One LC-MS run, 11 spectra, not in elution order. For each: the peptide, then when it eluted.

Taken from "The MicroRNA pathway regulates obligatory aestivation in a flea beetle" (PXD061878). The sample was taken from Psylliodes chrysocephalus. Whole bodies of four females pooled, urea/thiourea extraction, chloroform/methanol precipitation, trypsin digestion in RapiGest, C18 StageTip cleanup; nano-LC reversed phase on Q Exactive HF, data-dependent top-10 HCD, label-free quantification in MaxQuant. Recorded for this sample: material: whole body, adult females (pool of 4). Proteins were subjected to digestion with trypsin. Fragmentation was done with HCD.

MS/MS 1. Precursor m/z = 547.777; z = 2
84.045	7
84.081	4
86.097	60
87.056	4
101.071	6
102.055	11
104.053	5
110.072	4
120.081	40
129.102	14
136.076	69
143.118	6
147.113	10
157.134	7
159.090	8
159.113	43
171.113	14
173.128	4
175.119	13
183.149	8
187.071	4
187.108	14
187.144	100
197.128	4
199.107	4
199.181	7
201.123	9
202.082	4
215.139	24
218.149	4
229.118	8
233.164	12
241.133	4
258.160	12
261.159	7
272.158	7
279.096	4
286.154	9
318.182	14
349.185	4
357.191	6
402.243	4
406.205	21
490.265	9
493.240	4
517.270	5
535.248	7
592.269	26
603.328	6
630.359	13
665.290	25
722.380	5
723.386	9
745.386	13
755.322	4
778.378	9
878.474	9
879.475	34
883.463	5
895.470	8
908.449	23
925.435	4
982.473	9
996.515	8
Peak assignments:
imm. L/I	86.097
imm. N	87.056
imm. Y	136.076
a2	159.113
y1	175.119
b2	187.108
y3	402.243
y4	517.270
y5	630.359
y6	745.386
y7	908.449
Assignment: SVYDLDNIR (very strong, 99%)
Another precursor seems to contribute: IGFIGDGSMAK, 2+, precursor 548.28. Ions: y1 147.113, b2 171.113, y2 218.149, b3 318.182, y5 493.240, y7 665.290, y8 778.378, y10 982.473
Eluted at 36.8 min

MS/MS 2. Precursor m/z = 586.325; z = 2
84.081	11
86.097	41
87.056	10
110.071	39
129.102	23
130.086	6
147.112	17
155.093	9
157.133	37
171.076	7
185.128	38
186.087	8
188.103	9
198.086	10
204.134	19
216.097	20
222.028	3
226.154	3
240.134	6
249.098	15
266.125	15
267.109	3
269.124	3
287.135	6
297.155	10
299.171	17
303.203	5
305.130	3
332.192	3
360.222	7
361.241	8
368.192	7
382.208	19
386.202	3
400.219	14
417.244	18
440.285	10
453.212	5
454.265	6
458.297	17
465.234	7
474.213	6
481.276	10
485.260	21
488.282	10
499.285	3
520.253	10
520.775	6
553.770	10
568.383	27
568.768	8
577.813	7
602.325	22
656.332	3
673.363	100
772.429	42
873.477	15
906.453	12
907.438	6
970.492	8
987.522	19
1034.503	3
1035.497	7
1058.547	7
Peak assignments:
imm. K-17	84.081
imm. L/I	86.097
imm. N	87.056
y1-18	129.102
y1-17	130.086
y1	147.112
a2	157.133
b2	185.128
internal AN	186.087
internal NT-28	188.103
internal NT-18	198.086
y2	204.134
internal NT	216.097
internal ANT-18	269.124
internal ANT	287.135
b3	299.171
y3	303.203
y4	360.222
b4-18	382.208
internal ANTV	386.202
b4	400.219
y5	417.244
b5-18	481.276
y11-18^2	485.260
y6	488.282
b5	499.285
y12-18^2	520.775
precursor-17^2	577.813
y7	602.325
y8-17	656.332
y8	673.363
y9	772.429
y10	873.477
y11-17	970.492
y11	987.522
y12	1058.547
Assignment: LANTVANAGGVGK (very strong, 99%)
Eluted at 18.3 min

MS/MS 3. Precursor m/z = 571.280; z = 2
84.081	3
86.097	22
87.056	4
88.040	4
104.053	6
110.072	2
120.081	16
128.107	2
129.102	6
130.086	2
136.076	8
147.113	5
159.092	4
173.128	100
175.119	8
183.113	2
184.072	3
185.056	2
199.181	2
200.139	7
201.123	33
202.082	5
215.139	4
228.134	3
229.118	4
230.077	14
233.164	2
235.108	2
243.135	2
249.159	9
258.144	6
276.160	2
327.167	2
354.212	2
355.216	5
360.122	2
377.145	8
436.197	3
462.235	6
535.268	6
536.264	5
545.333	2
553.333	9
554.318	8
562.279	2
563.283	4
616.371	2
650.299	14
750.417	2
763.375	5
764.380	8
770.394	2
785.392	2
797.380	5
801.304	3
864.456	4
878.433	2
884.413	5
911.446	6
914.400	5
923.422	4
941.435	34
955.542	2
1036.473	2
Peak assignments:
imm. K-17	84.081
imm. L/I	86.097
imm. F	120.081
y1-18	129.102
y1-17	130.086
y1	147.113
imm. W	159.092
a2	173.128
b2-18	183.113
b2	201.123
internal SF	235.108
b3	258.144
y2	276.160
b4-18	327.167
y3	462.235
precursor-18^2	562.279
y4	563.283
y6	797.380
y7	884.413
y8-18	923.422
y8	941.435
Assignment: SLGSFSTWEK (very strong, 99%)
Eluted at 37.2 min

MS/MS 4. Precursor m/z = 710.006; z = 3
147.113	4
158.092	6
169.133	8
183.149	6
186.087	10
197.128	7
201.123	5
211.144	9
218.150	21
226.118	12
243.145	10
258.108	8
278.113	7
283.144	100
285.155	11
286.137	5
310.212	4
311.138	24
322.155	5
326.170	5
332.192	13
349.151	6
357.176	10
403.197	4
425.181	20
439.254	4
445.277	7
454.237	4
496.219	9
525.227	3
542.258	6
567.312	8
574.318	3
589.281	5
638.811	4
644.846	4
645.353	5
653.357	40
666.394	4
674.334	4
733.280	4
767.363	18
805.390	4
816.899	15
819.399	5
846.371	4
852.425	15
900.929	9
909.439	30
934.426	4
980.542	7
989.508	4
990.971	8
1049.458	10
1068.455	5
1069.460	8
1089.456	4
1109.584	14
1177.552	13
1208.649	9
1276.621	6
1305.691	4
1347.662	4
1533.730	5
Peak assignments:
internal NA-28	158.092
internal NA	186.087
y2-17	201.123
y2	218.150
internal NK	243.145
internal DAA	258.108
internal YN	278.113
a2	283.144
internal NAV	285.155
b2	311.138
y3	332.192
internal YNA	349.151
internal ELN	357.176
y7^2	403.197
b3	425.181
y4	445.277
b4	496.219
y9^2	525.227
y5	574.318
y10^2	589.281
y11^2	638.811
y6	645.353
y12^2	674.334
y14^2	767.363
y7	805.390
y15^2	816.899
y16^2	852.425
y17-17^2	900.929
y17^2	909.439
y8	934.426
y18^2	990.971
y9	1049.458
y10	1177.552
y11	1276.621
y12	1347.662
y14	1533.730
Assignment: FYNAVDAAVKDEC(+57.02)AELNKA (very strong, 99%)
Eluted at 44.2 min

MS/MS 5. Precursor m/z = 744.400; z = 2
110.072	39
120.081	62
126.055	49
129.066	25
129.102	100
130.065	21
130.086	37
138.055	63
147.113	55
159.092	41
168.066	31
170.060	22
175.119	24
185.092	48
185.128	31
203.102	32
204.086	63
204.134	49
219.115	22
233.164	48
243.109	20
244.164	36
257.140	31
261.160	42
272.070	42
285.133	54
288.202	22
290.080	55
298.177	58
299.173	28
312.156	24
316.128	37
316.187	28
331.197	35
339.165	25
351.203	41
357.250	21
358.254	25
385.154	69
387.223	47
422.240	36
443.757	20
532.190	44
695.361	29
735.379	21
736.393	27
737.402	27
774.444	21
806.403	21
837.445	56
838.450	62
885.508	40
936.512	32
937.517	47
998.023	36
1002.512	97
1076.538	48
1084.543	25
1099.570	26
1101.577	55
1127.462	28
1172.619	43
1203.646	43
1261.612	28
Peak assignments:
y1-18	129.102
y1-17	130.086
y1	147.113
b2-18	185.092
b2	203.102
y2	244.164
b3-18	298.177
b3	316.187
y3	331.197
b4	387.223
y9	1002.512
y10-17	1084.543
y10	1101.577
y11	1172.619
Assignment: TTLAVSENDILSPK (very strong, 99%)
Eluted at 44.3 min

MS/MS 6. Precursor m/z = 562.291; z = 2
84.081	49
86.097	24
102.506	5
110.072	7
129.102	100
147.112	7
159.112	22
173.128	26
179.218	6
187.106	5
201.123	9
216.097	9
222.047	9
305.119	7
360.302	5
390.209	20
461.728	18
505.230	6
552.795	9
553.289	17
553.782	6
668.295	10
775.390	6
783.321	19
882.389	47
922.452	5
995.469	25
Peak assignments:
imm. K-17	84.081
imm. L/I	86.097
y3	390.209
y4	505.230
precursor-18^2	553.289
y5	668.295
y6	783.321
y7	882.389
y8	995.469
Assignment: KLVDYDSQR (very strong, 99%)
Eluted at 16.4 min

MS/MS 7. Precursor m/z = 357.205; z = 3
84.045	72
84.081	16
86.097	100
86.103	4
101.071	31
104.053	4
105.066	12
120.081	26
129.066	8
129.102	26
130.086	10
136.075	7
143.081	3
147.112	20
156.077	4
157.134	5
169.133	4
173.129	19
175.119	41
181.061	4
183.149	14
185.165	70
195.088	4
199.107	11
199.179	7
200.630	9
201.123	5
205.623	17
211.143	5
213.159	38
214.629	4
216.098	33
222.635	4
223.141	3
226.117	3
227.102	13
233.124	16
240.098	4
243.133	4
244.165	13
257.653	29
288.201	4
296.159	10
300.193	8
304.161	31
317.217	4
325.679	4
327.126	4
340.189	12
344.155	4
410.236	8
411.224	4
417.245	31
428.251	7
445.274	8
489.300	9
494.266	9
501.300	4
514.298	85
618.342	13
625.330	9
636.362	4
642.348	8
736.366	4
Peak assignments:
imm. E-18	84.045
imm. L/I	86.097
imm. Q	101.071
internal IS-28	173.129
y1	175.119
internal PL-28	183.149
a2	185.165
internal IS	201.123
internal PL	211.143
b2	213.159
internal SQ	216.098
internal QP	226.117
internal LE	243.133
y4^2	257.653
b3	300.193
y2	304.161
internal PLE	340.189
internal SQQ	344.155
b4-18	410.236
b4-17	411.224
y3	417.245
b4	428.251
y4	514.298
y5-17	625.330
y5	642.348
Assignment: VISQQPLER (very strong, 99%)
Eluted at 19.1 min

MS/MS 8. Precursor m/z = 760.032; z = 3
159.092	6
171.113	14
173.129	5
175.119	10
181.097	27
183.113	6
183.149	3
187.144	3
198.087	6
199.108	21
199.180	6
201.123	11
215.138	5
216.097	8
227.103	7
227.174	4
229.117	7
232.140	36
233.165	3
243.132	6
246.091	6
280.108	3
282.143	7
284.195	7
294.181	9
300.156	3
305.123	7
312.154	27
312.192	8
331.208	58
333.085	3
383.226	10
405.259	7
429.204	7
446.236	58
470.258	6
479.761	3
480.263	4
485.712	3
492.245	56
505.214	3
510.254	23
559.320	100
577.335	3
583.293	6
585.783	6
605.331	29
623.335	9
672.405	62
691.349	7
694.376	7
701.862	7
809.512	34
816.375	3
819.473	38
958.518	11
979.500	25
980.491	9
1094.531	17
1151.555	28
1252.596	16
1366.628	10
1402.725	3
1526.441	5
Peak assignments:
internal TP-28	171.113
internal VT-28	173.129
y1	175.119
internal TP-18	181.097
a2	183.113
internal TI-28	187.144
internal NT-18	198.087
internal TP	199.108
internal IL-28	199.180
internal VT	201.123
internal TI	215.138
internal NT	216.097
internal IL	227.174
internal LD	229.117
y2	232.140
internal MN	246.091
internal TPT-18	282.143
internal PTI-18	294.181
internal TPT	300.156
b3	312.154
internal PTI	312.192
y3	331.208
internal GDC(+57.02)	333.085
internal PTIA	383.226
y4-17	429.204
y4	446.236
internal PTIAS	470.258
b5-18	492.245
b5	510.254
y5	559.320
b6-18	605.331
b6	623.335
y6	672.405
b7	694.376
y7	819.473
y8	979.500
y9	1094.531
y10	1151.555
y11	1252.596
y12	1366.628
Assignment: (-17.03)-QVTPTIASMNTGDC(+57.02)FILDVGR (very strong, 99%)
Eluted at 86.7 min

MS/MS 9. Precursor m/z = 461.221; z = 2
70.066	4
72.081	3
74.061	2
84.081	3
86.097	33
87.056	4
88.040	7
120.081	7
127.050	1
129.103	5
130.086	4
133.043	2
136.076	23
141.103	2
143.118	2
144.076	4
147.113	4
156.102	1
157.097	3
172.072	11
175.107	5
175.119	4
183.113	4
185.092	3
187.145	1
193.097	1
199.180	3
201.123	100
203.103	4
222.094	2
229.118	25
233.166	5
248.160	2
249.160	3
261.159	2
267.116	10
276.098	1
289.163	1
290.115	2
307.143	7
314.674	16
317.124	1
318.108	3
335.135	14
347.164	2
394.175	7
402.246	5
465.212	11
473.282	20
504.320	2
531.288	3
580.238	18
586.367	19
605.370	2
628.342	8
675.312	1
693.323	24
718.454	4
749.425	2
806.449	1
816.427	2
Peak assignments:
imm. K-17	84.081
imm. L/I	86.097
a1	88.040
y1-18	129.103
y1-17	130.086
imm. C(cam)	133.043
y1	147.113
a2	201.123
b2	229.118
y2-17	290.115
y2	307.143
y6^2	347.164
y3	394.175
y4	465.212
y5	580.238
y6-18	675.312
y6	693.323
Assignment: DILDASC(+57.02)K (very strong, 99%)
Another precursor seems to contribute: NGYIAINR, 2+, precursor 460.75. Ions: b2 172.072, y1 175.119, y2 289.163, b3 335.135, y3 402.246, y4 473.282, y5 586.367, y6 749.425, y7 806.449
Eluted at 23.9 min

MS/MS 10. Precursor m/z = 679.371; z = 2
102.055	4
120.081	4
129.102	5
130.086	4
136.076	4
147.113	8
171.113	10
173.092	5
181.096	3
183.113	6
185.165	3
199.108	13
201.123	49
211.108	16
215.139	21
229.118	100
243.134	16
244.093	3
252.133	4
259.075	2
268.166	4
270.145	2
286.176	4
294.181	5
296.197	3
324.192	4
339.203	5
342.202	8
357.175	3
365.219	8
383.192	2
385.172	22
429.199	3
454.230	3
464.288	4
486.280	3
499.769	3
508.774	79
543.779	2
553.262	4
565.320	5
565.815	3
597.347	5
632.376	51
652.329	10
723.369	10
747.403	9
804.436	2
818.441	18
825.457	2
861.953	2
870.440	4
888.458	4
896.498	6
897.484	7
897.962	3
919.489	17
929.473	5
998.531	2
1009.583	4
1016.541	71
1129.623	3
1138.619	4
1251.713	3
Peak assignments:
a1	102.055
imm. F	120.081
y1-18	129.102
y1-17	130.086
y1	147.113
internal AV	171.113
internal TA	173.092
internal PT-18	181.096
internal PT	199.108
a2	201.123
b2-18	211.108
b2	229.118
internal PTA-18	252.133
internal PAV	268.166
internal PTA	270.145
y2	294.181
b3-18	324.192
internal PAVA	339.203
b3	342.202
y3	365.219
internal DPAV	383.192
internal PTAD	385.172
y4	464.288
y10-18^2	499.769
y10^2	508.774
internal PTADPA	553.262
y11^2	565.320
y6	632.376
y7	747.403
y8	818.441
y9	919.489
y10-18	998.531
y10	1016.541
y11	1129.623
Assignment: EVIPTADPAVAFK (very strong, 99%)
Eluted at 49.6 min

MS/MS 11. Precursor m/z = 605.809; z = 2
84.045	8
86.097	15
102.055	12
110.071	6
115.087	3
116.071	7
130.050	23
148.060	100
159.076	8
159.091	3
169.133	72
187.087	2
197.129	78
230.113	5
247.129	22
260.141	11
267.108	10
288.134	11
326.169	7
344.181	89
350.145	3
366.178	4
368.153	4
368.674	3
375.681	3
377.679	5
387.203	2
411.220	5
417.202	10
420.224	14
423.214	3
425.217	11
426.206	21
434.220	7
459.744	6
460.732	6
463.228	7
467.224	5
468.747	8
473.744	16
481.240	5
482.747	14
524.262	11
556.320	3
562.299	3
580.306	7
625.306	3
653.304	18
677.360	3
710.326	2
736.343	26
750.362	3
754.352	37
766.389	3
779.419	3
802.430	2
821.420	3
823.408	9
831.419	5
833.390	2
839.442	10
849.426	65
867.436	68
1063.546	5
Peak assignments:
imm. E-18	84.045
imm. L/I	86.097
imm. E	102.055
imm. H	110.071
y1-18	130.050
y1	148.060
imm. W	159.091
internal PV-28	169.133
internal PV	197.129
y2	247.129
a2	260.141
internal HE	267.108
b2	288.134
y3-18	326.169
y3	344.181
internal HET-18	350.145
internal VHE	366.178
internal HET	368.153
b6-18^2	368.674
b6^2	377.679
b3	387.203
internal WVH	423.214
b7-18^2	425.217
b7^2	434.220
internal VHET	467.224
b8-18^2	473.744
internal HETL	481.240
b8^2	482.747
b4	524.262
a5	625.306
b5	653.304
b6-18	736.343
b6	754.352
a7	839.442
b7-18	849.426
b7	867.436
Assignment: TWVHETLPVE (very strong, 99%)
Eluted at 41.1 min